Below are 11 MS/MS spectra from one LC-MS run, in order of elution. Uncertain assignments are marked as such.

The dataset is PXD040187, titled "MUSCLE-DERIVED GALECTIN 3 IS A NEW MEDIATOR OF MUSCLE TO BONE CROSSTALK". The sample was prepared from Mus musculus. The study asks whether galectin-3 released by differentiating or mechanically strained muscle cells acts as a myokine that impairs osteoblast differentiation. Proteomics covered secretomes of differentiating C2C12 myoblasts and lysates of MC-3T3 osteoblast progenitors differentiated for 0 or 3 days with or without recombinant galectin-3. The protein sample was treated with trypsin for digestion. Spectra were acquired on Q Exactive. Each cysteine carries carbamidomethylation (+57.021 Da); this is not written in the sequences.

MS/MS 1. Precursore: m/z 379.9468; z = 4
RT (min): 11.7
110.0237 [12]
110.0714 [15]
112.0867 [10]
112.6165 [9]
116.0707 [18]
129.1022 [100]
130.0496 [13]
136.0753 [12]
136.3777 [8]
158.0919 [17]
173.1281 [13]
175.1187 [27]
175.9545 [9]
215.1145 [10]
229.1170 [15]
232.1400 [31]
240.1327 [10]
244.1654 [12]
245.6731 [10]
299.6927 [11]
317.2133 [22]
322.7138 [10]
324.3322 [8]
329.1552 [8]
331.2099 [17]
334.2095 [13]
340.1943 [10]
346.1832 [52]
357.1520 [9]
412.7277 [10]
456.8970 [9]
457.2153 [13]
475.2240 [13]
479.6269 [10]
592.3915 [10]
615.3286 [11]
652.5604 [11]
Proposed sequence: EKKEVVEEAENGR
Confidence: very likely, 90%
PTMs: none
Calculated mass: 1515.7529 Da
Error: +3.4 ppm
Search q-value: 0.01
Organism: Mus musculus
Residues the ladder does not order: E1-A9
Assignments:
- 346.1832: y3
- 232.1400: y2
- 175.1187: y1
- 158.0919: y1-NH3
- 457.2153: y4-H2O
- 475.2240: y4
- 215.1145: y2-NH3
- 112.0867: immonium R-NH3
- 412.7277: b7-H2O²⁺
- 240.1327: b2-H2O
- 329.1552: y3-NH3

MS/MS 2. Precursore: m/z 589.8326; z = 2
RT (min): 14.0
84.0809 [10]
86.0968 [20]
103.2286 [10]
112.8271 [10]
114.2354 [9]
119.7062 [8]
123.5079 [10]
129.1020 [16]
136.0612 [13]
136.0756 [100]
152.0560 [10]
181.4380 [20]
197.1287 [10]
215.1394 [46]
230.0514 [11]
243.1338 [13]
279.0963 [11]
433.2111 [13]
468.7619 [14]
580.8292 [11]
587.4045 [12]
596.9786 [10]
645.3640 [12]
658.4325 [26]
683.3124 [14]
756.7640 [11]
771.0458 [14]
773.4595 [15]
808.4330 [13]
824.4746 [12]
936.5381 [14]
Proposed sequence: ELYDAGVKRK
Confidence: very likely, 90%
PTMs: none
Calculated mass: 1177.6455 Da
Error: +4.3 ppm
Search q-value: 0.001
Organism: Mus musculus
Residues the ladder does not order: E1-L2, G6-K10
Assignments:
- 136.0756: immonium Y
- 215.1394: a2
- 658.4325: y6
- 86.0968: immonium L/I
- 129.1020: y1-H2O
- 773.4595: y7
- 936.5381: y8
- 468.7619: y8²⁺
- 243.1338: b2
- 587.4045: y5
- 279.0963: internal YD
- 580.8292: precursor-H2O²⁺
- 84.0809: immonium K-NH3

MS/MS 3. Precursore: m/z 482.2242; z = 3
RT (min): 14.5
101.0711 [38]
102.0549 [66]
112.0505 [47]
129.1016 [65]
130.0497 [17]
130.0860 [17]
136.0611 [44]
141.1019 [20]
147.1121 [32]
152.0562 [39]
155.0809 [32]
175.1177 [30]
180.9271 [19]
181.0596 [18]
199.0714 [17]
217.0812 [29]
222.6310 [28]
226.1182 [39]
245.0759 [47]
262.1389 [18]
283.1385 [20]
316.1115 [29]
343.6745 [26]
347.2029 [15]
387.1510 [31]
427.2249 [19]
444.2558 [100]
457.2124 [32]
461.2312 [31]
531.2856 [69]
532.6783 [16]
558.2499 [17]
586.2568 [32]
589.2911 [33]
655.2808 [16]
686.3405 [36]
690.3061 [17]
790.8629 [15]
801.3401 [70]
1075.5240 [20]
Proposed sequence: DEAAAATEPGAGAADK
Confidence: near certain, 99%
PTMs: none
Calculated mass: 1443.6478 Da
Error: +2.1 ppm
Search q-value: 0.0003
Organism: Mus musculus
Residues the ladder does not order: D1-E2, A5-E8, G10-A11, G12-A14
Assignments:
- 102.0549: immonium E
- 129.1016: y1-H2O
- 245.0759: b2
- 226.1182: internal PGA
- 686.3405: y8
- 589.2911: y7
- 147.1121: y1
- 461.2312: y5
- 387.1510: b4
- 217.0812: a2
- 316.1115: b3
- 343.6745: y8²⁺
- 283.1385: internal PGAG
- 262.1389: y2
- 130.0860: y1-NH3
Apparently also in the isolation window: ARNDESQLSPATR/3 at m/z 482.24, with y1 175.1177, y3 347.2029, y4 444.2558, b4 457.2124, y5 531.2856, b5 586.2568, b7 801.3401

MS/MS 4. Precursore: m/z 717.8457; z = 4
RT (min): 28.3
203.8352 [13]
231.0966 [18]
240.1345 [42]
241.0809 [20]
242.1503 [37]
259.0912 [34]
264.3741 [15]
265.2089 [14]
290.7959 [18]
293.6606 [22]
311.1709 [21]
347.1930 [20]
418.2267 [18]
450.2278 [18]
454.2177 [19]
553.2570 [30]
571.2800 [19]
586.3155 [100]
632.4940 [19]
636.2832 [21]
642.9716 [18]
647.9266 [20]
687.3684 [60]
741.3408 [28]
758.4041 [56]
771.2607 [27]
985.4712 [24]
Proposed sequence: EELQANGSAPAADKEEPASGSAATPAAAEK
Confidence: toss-up, 60%
Assignments:
- 586.3155: y6
- 687.3684: y7
- 758.4041: y8
- 240.1345: internal APA
- 242.1503: internal LQ
- 259.0912: b2
- 553.2570: b5-H2O
- 293.6606: y6²⁺
- 311.1709: internal APAA
- 347.1930: y3
- 241.0809: b2-H2O
- 571.2800: b5
- 231.0966: a2
- 450.2278: y10-NH3²⁺
- 418.2267: y4

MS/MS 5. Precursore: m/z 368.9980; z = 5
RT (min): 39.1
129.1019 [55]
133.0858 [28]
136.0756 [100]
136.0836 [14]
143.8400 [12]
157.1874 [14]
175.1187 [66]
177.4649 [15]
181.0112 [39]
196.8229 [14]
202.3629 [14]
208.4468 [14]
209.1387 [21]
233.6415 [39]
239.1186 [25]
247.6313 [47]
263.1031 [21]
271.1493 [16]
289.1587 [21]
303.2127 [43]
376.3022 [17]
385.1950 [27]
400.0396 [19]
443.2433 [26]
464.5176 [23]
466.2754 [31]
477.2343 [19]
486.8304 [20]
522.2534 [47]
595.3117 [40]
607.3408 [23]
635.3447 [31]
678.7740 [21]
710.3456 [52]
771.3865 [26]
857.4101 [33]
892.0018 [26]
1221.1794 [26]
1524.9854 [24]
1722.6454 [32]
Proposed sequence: NRNHLLHVFDEYKR
Confidence: near certain, 99%
PTMs: none
Calculated mass: 1839.9492 Da
Error: +2.4 ppm
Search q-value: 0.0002
Organism: Mus musculus
Residues the ladder does not order: N1-R2, L6-H7
Assignments:
- 136.0756: immonium Y
- 175.1187: y1
- 710.3456: y5
- 522.2534: b4
- 303.2127: y2
- 595.3117: y4
- 233.6415: y3²⁺
- 857.4101: y6
- 635.3447: b5
- 466.2754: y3
- 385.1950: b3
- 443.2433: b7²⁺
- 607.3408: a5
- 289.1587: y4-H2O²⁺
- 263.1031: internal FD
- 271.1493: b2

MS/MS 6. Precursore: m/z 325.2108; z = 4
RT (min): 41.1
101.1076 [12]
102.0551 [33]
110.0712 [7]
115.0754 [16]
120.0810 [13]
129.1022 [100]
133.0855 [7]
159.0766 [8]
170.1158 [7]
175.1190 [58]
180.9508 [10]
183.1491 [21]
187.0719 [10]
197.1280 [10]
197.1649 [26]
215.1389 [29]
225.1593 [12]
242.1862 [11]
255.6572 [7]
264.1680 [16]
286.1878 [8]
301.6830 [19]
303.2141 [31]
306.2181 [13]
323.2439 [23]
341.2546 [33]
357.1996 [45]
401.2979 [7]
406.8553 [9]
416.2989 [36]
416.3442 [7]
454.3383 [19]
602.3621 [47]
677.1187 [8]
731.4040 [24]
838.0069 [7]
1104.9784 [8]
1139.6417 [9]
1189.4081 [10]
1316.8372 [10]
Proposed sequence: KLVILEGELKR
Confidence: near certain, 99%
PTMs: none
Calculated mass: 1296.8129 Da
Error: +0.9 ppm
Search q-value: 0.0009
Organism: Mus musculus
Residues the ladder does not order: K1-L2, G7-E8
Assignments:
- 175.1190: y1
- 602.3621: y5
- 357.1996: y6-H2O²⁺
- 416.2989: y3
- 102.0551: immonium E
- 341.2546: b3
- 303.2141: y2
- 731.4040: y6
- 323.2439: b3-H2O
- 454.3383: b4
- 301.6830: y5²⁺
- 264.1680: y4-H2O²⁺
- 225.1593: b2-NH3
- 101.1076: a1
- 242.1862: b2
- 187.0719: internal EG
- 286.1878: y2-NH3
- 159.0766: internal EG-CO

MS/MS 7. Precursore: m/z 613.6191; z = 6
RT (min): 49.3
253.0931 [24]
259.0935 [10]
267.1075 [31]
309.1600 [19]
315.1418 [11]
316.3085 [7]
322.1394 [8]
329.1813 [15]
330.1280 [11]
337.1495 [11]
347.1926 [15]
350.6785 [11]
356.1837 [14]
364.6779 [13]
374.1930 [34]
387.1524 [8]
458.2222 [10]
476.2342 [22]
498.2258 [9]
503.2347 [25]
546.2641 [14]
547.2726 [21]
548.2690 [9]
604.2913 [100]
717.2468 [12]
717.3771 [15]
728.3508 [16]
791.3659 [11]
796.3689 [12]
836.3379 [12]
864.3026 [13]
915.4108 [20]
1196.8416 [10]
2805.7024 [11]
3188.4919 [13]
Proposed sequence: VHHEPQLSDKVHNDAQNFDYDHDAFLGAEEAK
Confidence: very likely, 90%
PTMs: none
Calculated mass: 3675.6615 Da
Error: +2.6 ppm
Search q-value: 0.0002
Organism: Mus musculus
Residues the ladder does not order: V1-H3, P5-Q6, L7-D14, A15-F25, E30-K32
Assignments:
- 604.2913: y6
- 374.1930: b3
- 267.1075: internal HE
- 503.2347: b4
- 253.0931: internal DH
- 476.2342: y4
- 547.2726: y5
- 728.3508: b6
- 347.1926: y3
- 717.3771: y7
- 329.1813: y3-H2O
- 546.2641: b14³⁺
- 356.1837: b3-H2O
- 364.6779: b6²⁺
- 350.6785: y7-NH3²⁺
- 330.1280: internal AEE
- 259.0935: internal EE
- 458.2222: y4-H2O
- 387.1524: internal GAEE

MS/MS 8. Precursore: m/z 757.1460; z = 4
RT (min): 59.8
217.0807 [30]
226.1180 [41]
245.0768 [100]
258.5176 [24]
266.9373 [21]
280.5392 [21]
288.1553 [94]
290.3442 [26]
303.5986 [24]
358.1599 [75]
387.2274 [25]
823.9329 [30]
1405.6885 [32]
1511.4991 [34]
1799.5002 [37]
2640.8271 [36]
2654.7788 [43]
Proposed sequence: DEILPTTPISEQKGGKPEPPAMPQPVPTA
Confidence: toss-up, 60%
Assignments:
- 245.0768: b2
- 288.1553: y3
- 358.1599: b3
- 226.1180: internal PQ
- 217.0807: a2
- 387.2274: y4

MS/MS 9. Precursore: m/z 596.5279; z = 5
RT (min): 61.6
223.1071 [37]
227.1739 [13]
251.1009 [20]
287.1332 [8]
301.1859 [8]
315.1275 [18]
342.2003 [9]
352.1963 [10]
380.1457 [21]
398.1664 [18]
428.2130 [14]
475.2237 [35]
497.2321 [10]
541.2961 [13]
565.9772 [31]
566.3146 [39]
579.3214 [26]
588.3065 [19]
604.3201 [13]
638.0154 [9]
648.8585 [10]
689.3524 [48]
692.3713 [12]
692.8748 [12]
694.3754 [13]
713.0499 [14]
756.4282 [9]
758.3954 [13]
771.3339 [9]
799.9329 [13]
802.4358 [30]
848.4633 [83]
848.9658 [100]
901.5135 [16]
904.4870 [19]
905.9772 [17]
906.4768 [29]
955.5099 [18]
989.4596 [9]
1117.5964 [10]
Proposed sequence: LLDAQLSTGGIVDPSKSHRVPLDVAYAR
Confidence: very likely, 90%
PTMs: none
Calculated mass: 2977.5985 Da
Error: +1.5 ppm
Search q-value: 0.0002
Organism: Mus musculus
Residues the ladder does not order: A4-Q5, L6-T8, G9-I11, H18-V20, P21-D23, V24-R28
Assignments:
- 848.9658: y15²⁺ 13C
- 848.4633: y15²⁺
- 566.3146: y15³⁺ 13C
- 565.9772: y15³⁺
- 906.4768: y16²⁺ 13C
- 579.3214: y5
- 904.4870: y8
- 955.5099: y17²⁺
- 315.1275: internal DAQ
- 905.9772: y16²⁺
- 428.2130: internal LDAQ
- 713.0499: y20³⁺
- 227.1739: b2
- 799.9329: y14²⁺
- 604.3201: y16³⁺
- 541.2961: b5
- 692.8748: y12²⁺ 13C
- 692.3713: y12²⁺
- 648.8585: y11²⁺
- 756.4282: y13²⁺
- 342.2003: b3

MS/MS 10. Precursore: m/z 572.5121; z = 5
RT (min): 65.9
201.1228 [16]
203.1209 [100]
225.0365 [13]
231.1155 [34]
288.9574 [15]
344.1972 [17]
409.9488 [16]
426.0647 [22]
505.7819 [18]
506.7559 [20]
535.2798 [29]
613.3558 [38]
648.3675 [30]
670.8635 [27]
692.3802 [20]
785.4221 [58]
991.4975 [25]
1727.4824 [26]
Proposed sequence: MVLAAAGGVEHQQLLDLAQKHLSSVSR
Confidence: very likely, 90%
PTMs: none
Calculated mass: 2857.5232 Da
Error: +0.3 ppm
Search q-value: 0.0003
Organism: Mus musculus
Residues the ladder does not order: M1-V2, A4-L15, L17-K20, S23-R27
Assignments:
- 203.1209: a2
- 785.4221: y7
- 613.3558: y11²⁺
- 231.1155: b2
- 648.3675: y6
- 535.2798: y5
- 670.8635: y12²⁺
- 344.1972: b3
- 201.1228: internal LS

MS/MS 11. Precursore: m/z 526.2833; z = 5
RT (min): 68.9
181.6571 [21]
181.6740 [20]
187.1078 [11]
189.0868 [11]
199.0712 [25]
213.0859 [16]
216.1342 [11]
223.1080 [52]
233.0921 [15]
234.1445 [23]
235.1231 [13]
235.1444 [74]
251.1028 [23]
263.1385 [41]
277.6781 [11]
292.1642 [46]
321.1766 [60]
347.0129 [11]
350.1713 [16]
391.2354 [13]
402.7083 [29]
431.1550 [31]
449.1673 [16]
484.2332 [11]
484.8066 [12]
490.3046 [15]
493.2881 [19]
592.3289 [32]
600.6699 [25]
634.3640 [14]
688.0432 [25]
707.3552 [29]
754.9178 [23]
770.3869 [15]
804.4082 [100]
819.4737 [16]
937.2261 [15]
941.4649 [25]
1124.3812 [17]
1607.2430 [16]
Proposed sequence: ESYSVYVYKVLKQVHPDTGISSK
Confidence: very likely, 90%
PTMs: none
Calculated mass: 2626.3643 Da
Error: +6.0 ppm
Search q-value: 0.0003
Residues the ladder does not order: E1-V5, Y6-V7, Y8-K9, V10-V14, T18-I20, S22-K23
Assignments:
- 804.4082: y8
- 235.1444: internal VY-CO
- 321.1766: y3
- 223.1080: internal SY-CO
- 292.1642: internal YK
- 263.1385: internal VY
- 592.3289: y6
- 707.3552: y7
- 402.7083: y8²⁺
- 688.0432: y18³⁺
- 941.4649: y9
- 600.6699: y16³⁺
- 199.0712: b2-H2O
- 251.1028: internal SY
- 754.9178: y14²⁺
- 234.1445: y2
- 493.2881: internal KQVH
- 213.0859: internal PD
- 350.1713: internal YSV
- 449.1673: b4-H2O
- 233.0921: internal SY-H2O
- 490.3046: internal VYKV
- 391.2354: internal VYK
- 216.1342: y2-H2O
- 189.0868: a2
- 187.1078: internal SV